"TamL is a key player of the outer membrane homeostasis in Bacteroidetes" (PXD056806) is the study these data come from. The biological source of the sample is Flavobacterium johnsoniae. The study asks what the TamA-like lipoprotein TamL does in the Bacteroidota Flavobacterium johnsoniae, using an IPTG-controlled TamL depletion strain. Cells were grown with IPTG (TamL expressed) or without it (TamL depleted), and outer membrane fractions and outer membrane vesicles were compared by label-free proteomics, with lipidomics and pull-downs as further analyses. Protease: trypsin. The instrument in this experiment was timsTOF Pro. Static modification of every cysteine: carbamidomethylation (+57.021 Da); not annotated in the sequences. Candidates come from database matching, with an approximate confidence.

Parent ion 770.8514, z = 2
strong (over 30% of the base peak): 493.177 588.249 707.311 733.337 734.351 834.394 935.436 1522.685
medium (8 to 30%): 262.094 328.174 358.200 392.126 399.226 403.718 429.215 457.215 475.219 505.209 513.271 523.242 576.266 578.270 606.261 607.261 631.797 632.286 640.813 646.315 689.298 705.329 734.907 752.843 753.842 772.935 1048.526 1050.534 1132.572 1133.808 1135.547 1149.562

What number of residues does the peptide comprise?
The peptide is 13 residues long.

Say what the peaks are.
m/z 646.315: y5
m/z 733.337: y6 +S
m/z 834.394: y7 +T
m/z 935.436: y8 +T
m/z 1048.526: y9 +L
m/z 1149.562: y10 +T
m/z 640.813: y11(2+) +M
m/z 705.329: y12(2+) +E
m/z 392.126: b3 +MEM
m/z 493.177: b4 +T
m/z 606.261: b5 +L
m/z 707.311: b6 +T
m/z 513.271: y4-H2O
m/z 631.797: y11-H2O(2+)
m/z 632.286: y11-NH3(2+)
m/z 588.249: b5-H2O
m/z 689.298: b6-H2O
m/z 475.219: EMTL internal

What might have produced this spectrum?
MEMTLTTSDEQVR
Match confidence: high

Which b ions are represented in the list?
b3, b4, b5 and b6.

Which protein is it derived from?
Cytochrome c oxidase subunit 3 (SAMN05444388_101255, A0A1M5G4Y6), residues 1 to 13.

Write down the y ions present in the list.
y5, y6, y7, y8, y9, y10, y11 and y12.

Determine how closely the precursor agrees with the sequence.
Theoretical m/z 770.8527; mass error -1.7 ppm.